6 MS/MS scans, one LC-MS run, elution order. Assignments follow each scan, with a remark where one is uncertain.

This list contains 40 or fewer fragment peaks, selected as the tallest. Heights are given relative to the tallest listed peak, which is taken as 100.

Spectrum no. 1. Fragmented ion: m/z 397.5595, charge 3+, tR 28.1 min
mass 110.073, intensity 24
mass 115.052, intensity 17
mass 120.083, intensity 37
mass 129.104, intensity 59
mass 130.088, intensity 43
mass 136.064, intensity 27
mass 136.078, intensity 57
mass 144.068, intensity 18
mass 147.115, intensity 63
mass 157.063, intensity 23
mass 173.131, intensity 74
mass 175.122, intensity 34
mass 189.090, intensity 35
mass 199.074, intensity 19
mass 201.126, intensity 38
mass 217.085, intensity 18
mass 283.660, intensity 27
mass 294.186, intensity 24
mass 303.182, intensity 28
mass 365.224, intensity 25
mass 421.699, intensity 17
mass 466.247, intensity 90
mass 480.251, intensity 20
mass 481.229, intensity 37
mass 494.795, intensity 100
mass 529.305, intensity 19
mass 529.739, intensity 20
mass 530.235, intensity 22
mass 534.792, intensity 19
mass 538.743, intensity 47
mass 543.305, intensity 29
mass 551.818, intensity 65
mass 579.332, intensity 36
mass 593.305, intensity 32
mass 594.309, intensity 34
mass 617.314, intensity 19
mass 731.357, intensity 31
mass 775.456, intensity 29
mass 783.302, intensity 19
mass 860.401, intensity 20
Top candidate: SNGRPVLYQR with an M+1 precursor
Reliability: 99%
Molecular formula: C51H84N18O15; Monoisotopic mass: 1188.6364 Da; Intensity explained: 36%; Cleavages seen: 7 of 9; Protein's organism: Carnobacterium divergens; Order taken from the database: G3-R4, P5-V6
What each peak is:
mass 110.073, intensity 24, annotation none
mass 115.052, intensity 17, annotation none
mass 120.083, intensity 37, annotation none
mass 129.104, intensity 59, annotation none
mass 130.088, intensity 43, annotation none
mass 136.064, intensity 27, annotation none
mass 136.078, intensity 57, annotation imm(Y)
mass 144.068, intensity 18, annotation none
mass 147.115, intensity 63, annotation none
mass 157.063, intensity 23, annotation none
mass 173.131, intensity 74, annotation none
mass 175.122, intensity 34, annotation y1
mass 189.090, intensity 35, annotation none
mass 199.074, intensity 19, annotation none
mass 201.126, intensity 38, annotation none
mass 217.085, intensity 18, annotation none
mass 283.660, intensity 27, annotation none
mass 294.186, intensity 24, annotation none
mass 303.182, intensity 28, annotation y2
mass 365.224, intensity 25, annotation none
mass 421.699, intensity 17, annotation none
mass 466.247, intensity 90, annotation y3
mass 480.251, intensity 20, annotation none
mass 481.229, intensity 37, annotation none
mass 494.795, intensity 100, annotation y8^2
mass 529.305, intensity 19, annotation none
mass 529.739, intensity 20, annotation none
mass 530.235, intensity 22, annotation none
mass 534.792, intensity 19, annotation none
mass 538.743, intensity 47, annotation none
mass 543.305, intensity 29, annotation y9-17^2
mass 551.818, intensity 65, annotation y9^2
mass 579.332, intensity 36, annotation y4
mass 593.305, intensity 32, annotation none
mass 594.309, intensity 34, annotation b6-17
mass 617.314, intensity 19, annotation none
mass 731.357, intensity 31, annotation none
mass 775.456, intensity 29, annotation y6
mass 783.302, intensity 19, annotation none
mass 860.401, intensity 20, annotation none

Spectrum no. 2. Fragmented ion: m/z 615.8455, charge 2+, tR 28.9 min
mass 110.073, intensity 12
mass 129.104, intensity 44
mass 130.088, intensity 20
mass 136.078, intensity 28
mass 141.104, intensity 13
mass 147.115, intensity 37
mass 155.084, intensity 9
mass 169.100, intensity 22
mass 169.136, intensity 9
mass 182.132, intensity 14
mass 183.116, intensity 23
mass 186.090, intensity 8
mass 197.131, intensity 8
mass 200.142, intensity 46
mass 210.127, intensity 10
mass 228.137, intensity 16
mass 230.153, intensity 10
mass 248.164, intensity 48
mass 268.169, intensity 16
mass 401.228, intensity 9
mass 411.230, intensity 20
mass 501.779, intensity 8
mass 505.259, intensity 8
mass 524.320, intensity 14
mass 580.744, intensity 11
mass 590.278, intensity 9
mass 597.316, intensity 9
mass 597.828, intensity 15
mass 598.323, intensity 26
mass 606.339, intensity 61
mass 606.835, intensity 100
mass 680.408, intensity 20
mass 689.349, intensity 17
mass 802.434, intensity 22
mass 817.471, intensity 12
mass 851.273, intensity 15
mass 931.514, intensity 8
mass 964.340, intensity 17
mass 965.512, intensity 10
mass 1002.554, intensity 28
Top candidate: QVANHGVLYTK with an M+1 precursor
Reliability: 99%
Molecular formula: C55H88N16O16; Monoisotopic mass: 1228.6564 Da; Intensity explained: 73%; Cleavages seen: 8 of 10; Order taken from the database: Q1-V2, G6-V7
What each peak is:
mass 110.073, intensity 12, annotation imm(H)
mass 129.104, intensity 44, annotation y1-18
mass 130.088, intensity 20, annotation y1-17
mass 136.078, intensity 28, annotation imm(Y)
mass 141.104, intensity 13, annotation none
mass 147.115, intensity 37, annotation y1
mass 155.084, intensity 9, annotation none
mass 169.100, intensity 22, annotation none
mass 169.136, intensity 9, annotation none
mass 182.132, intensity 14, annotation none
mass 183.116, intensity 23, annotation none
mass 186.090, intensity 8, annotation int AN
mass 197.131, intensity 8, annotation none
mass 200.142, intensity 46, annotation a2
mass 210.127, intensity 10, annotation b2-18
mass 228.137, intensity 16, annotation b2
mass 230.153, intensity 10, annotation y2-18
mass 248.164, intensity 48, annotation y2
mass 268.169, intensity 16, annotation none
mass 401.228, intensity 9, annotation b8-18^2
mass 411.230, intensity 20, annotation y3
mass 501.779, intensity 8, annotation y9^2
mass 505.259, intensity 8, annotation none
mass 524.320, intensity 14, annotation y4
mass 580.744, intensity 11, annotation none
mass 590.278, intensity 9, annotation b6-17
mass 597.316, intensity 9, annotation none
mass 597.828, intensity 15, annotation none
mass 598.323, intensity 26, annotation none
mass 606.339, intensity 61, annotation precursor-18^2
mass 606.835, intensity 100, annotation precursor-17^2
mass 680.408, intensity 20, annotation y6
mass 689.349, intensity 17, annotation b7-17
mass 802.434, intensity 22, annotation b8-17
mass 817.471, intensity 12, annotation y7
mass 851.273, intensity 15, annotation none
mass 931.514, intensity 8, annotation y8
mass 964.340, intensity 17, annotation none
mass 965.512, intensity 10, annotation none
mass 1002.554, intensity 28, annotation y9

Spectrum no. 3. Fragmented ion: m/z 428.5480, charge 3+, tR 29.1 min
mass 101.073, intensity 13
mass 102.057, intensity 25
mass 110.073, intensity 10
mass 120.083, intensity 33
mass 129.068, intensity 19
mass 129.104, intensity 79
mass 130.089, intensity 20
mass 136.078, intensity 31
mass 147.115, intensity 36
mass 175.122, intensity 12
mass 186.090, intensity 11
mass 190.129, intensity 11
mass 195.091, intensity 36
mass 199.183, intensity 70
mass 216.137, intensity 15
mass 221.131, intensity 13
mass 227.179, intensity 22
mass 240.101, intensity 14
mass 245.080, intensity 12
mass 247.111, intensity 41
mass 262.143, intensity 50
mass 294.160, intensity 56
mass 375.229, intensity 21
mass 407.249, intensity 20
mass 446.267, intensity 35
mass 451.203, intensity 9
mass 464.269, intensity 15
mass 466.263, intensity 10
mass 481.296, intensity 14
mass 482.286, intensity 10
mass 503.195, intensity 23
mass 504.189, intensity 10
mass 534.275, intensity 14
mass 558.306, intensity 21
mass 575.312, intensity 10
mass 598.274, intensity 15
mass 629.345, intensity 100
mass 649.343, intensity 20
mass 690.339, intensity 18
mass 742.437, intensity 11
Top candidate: QYDNINEMKK with an M+1 precursor
Reliability: 55%
What each peak is:
mass 101.073, intensity 13, annotation a1
mass 102.057, intensity 25, annotation none
mass 110.073, intensity 10, annotation none
mass 120.083, intensity 33, annotation none
mass 129.068, intensity 19, annotation none
mass 129.104, intensity 79, annotation none
mass 130.089, intensity 20, annotation y1-17
mass 136.078, intensity 31, annotation imm(Y)
mass 147.115, intensity 36, annotation y1
mass 175.122, intensity 12, annotation none
mass 186.090, intensity 11, annotation none
mass 190.129, intensity 11, annotation none
mass 195.091, intensity 36, annotation none
mass 199.183, intensity 70, annotation none
mass 216.137, intensity 15, annotation none
mass 221.131, intensity 13, annotation none
mass 227.179, intensity 22, annotation none
mass 240.101, intensity 14, annotation none
mass 245.080, intensity 12, annotation none
mass 247.111, intensity 41, annotation none
mass 262.143, intensity 50, annotation none
mass 294.160, intensity 56, annotation none
mass 375.229, intensity 21, annotation none
mass 407.249, intensity 20, annotation none
mass 446.267, intensity 35, annotation none
mass 451.203, intensity 9, annotation none
mass 464.269, intensity 15, annotation none
mass 466.263, intensity 10, annotation none
mass 481.296, intensity 14, annotation none
mass 482.286, intensity 10, annotation none
mass 503.195, intensity 23, annotation b4-18
mass 504.189, intensity 10, annotation none
mass 534.275, intensity 14, annotation none
mass 558.306, intensity 21, annotation none
mass 575.312, intensity 10, annotation none
mass 598.274, intensity 15, annotation none
mass 629.345, intensity 100, annotation none
mass 649.343, intensity 20, annotation y5
mass 690.339, intensity 18, annotation none
mass 742.437, intensity 11, annotation none

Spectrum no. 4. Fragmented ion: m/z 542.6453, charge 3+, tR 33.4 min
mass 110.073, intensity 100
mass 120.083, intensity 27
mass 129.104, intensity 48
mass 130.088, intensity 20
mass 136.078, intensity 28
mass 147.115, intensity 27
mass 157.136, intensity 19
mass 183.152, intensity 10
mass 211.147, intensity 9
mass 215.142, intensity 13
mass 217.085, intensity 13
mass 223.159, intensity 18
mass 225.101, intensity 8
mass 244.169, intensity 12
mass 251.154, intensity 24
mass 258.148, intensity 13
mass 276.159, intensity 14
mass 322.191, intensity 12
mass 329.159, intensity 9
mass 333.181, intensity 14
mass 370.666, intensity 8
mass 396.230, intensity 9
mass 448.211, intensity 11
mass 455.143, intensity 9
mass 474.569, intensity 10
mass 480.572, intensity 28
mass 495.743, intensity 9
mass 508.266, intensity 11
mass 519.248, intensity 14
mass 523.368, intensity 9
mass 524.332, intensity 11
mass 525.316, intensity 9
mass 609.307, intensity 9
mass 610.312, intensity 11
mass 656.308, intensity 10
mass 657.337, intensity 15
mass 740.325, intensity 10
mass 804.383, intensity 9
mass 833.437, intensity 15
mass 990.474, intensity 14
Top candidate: KLAPLLN[Deamidated]GGGQESGKR
Reliability: 30%
What each peak is:
mass 110.073, intensity 100, annotation none
mass 120.083, intensity 27, annotation none
mass 129.104, intensity 48, annotation none
mass 130.088, intensity 20, annotation none
mass 136.078, intensity 28, annotation none
mass 147.115, intensity 27, annotation none
mass 157.136, intensity 19, annotation none
mass 183.152, intensity 10, annotation none
mass 211.147, intensity 9, annotation none
mass 215.142, intensity 13, annotation none
mass 217.085, intensity 13, annotation none
mass 223.159, intensity 18, annotation none
mass 225.101, intensity 8, annotation none
mass 244.169, intensity 12, annotation none
mass 251.154, intensity 24, annotation none
mass 258.148, intensity 13, annotation none
mass 276.159, intensity 14, annotation none
mass 322.191, intensity 12, annotation none
mass 329.159, intensity 9, annotation none
mass 333.181, intensity 14, annotation none
mass 370.666, intensity 8, annotation none
mass 396.230, intensity 9, annotation b8-17^2
mass 448.211, intensity 11, annotation none
mass 455.143, intensity 9, annotation none
mass 474.569, intensity 10, annotation none
mass 480.572, intensity 28, annotation none
mass 495.743, intensity 9, annotation y10^2
mass 508.266, intensity 11, annotation none
mass 519.248, intensity 14, annotation none
mass 523.368, intensity 9, annotation b5
mass 524.332, intensity 11, annotation none
mass 525.316, intensity 9, annotation none
mass 609.307, intensity 9, annotation none
mass 610.312, intensity 11, annotation none
mass 656.308, intensity 10, annotation none
mass 657.337, intensity 15, annotation y13^2
mass 740.325, intensity 10, annotation none
mass 804.383, intensity 9, annotation none
mass 833.437, intensity 15, annotation none
mass 990.474, intensity 14, annotation y10

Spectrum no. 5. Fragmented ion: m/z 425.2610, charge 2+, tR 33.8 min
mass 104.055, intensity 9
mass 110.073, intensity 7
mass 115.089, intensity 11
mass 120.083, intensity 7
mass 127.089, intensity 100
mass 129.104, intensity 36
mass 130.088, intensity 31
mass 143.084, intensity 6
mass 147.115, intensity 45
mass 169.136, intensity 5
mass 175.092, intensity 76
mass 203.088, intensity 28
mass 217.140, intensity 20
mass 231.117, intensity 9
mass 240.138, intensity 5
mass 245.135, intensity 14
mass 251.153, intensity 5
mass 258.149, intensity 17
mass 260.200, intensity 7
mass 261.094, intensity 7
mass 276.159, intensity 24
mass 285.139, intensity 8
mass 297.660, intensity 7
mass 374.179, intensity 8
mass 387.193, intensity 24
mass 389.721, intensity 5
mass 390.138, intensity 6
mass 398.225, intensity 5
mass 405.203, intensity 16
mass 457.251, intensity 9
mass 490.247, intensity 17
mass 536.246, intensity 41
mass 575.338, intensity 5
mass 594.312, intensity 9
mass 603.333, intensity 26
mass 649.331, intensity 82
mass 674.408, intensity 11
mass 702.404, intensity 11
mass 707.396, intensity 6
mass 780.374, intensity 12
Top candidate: GRFELVK with an M+1 precursor
Reliability: 80%
What each peak is:
mass 104.055, intensity 9, annotation none
mass 110.073, intensity 7, annotation none
mass 115.089, intensity 11, annotation none
mass 120.083, intensity 7, annotation imm(F)
mass 127.089, intensity 100, annotation none
mass 129.104, intensity 36, annotation none
mass 130.088, intensity 31, annotation y1-17
mass 143.084, intensity 6, annotation none
mass 147.115, intensity 45, annotation y1
mass 169.136, intensity 5, annotation none
mass 175.092, intensity 76, annotation none
mass 203.088, intensity 28, annotation none
mass 217.140, intensity 20, annotation none
mass 231.117, intensity 9, annotation none
mass 240.138, intensity 5, annotation none
mass 245.135, intensity 14, annotation none
mass 251.153, intensity 5, annotation none
mass 258.149, intensity 17, annotation none
mass 260.200, intensity 7, annotation none
mass 261.094, intensity 7, annotation none
mass 276.159, intensity 24, annotation none
mass 285.139, intensity 8, annotation none
mass 297.660, intensity 7, annotation none
mass 374.179, intensity 8, annotation none
mass 387.193, intensity 24, annotation none
mass 389.721, intensity 5, annotation none
mass 390.138, intensity 6, annotation none
mass 398.225, intensity 5, annotation none
mass 405.203, intensity 16, annotation none
mass 457.251, intensity 9, annotation none
mass 490.247, intensity 17, annotation b4
mass 536.246, intensity 41, annotation none
mass 575.338, intensity 5, annotation none
mass 594.312, intensity 9, annotation none
mass 603.333, intensity 26, annotation b5
mass 649.331, intensity 82, annotation none
mass 674.408, intensity 11, annotation none
mass 702.404, intensity 11, annotation b6
mass 707.396, intensity 6, annotation none
mass 780.374, intensity 12, annotation none

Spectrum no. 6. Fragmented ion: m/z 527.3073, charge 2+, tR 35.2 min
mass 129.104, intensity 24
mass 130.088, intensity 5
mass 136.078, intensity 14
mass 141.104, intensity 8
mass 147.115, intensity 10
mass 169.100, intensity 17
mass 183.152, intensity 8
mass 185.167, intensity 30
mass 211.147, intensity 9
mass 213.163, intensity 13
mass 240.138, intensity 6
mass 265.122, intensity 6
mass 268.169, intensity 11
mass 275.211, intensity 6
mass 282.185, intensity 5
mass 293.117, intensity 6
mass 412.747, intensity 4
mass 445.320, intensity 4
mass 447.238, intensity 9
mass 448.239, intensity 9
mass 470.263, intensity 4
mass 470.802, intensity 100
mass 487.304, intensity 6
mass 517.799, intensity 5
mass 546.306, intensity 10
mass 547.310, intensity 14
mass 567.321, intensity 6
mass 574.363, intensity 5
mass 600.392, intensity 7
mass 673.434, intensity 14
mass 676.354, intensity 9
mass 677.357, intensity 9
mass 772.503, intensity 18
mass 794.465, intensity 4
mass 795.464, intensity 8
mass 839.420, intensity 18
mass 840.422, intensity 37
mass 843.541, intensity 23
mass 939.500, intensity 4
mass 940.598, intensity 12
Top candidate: LDSHLAQLR with an M+1 precursor
Reliability: 75%
What each peak is:
mass 129.104, intensity 24, annotation none
mass 130.088, intensity 5, annotation none
mass 136.078, intensity 14, annotation none
mass 141.104, intensity 8, annotation none
mass 147.115, intensity 10, annotation none
mass 169.100, intensity 17, annotation none
mass 183.152, intensity 8, annotation none
mass 185.167, intensity 30, annotation none
mass 211.147, intensity 9, annotation none
mass 213.163, intensity 13, annotation none
mass 240.138, intensity 6, annotation none
mass 265.122, intensity 6, annotation none
mass 268.169, intensity 11, annotation none
mass 275.211, intensity 6, annotation none
mass 282.185, intensity 5, annotation none
mass 293.117, intensity 6, annotation none
mass 412.747, intensity 4, annotation y7^2
mass 445.320, intensity 4, annotation none
mass 447.238, intensity 9, annotation none
mass 448.239, intensity 9, annotation none
mass 470.263, intensity 4, annotation y8^2
mass 470.802, intensity 100, annotation none
mass 487.304, intensity 6, annotation y4
mass 517.799, intensity 5, annotation precursor-18^2
mass 546.306, intensity 10, annotation none
mass 547.310, intensity 14, annotation none
mass 567.321, intensity 6, annotation none
mass 574.363, intensity 5, annotation none
mass 600.392, intensity 7, annotation y5
mass 673.434, intensity 14, annotation none
mass 676.354, intensity 9, annotation none
mass 677.357, intensity 9, annotation none
mass 772.503, intensity 18, annotation none
mass 794.465, intensity 4, annotation none
mass 795.464, intensity 8, annotation none
mass 839.420, intensity 18, annotation none
mass 840.422, intensity 37, annotation none
mass 843.541, intensity 23, annotation none
mass 939.500, intensity 4, annotation y8
mass 940.598, intensity 12, annotation none

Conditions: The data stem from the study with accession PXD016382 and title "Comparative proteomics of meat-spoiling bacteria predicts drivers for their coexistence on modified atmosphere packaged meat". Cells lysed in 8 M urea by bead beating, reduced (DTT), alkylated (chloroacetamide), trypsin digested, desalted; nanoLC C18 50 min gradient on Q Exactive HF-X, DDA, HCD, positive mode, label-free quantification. The sample: material: bacterial cells; medium: meat simulation medium; time: exponential growth phase. The peptides come from proteins digested with trypsin. MS instrument: Q Exactive HF-X | fragmentation: HCD.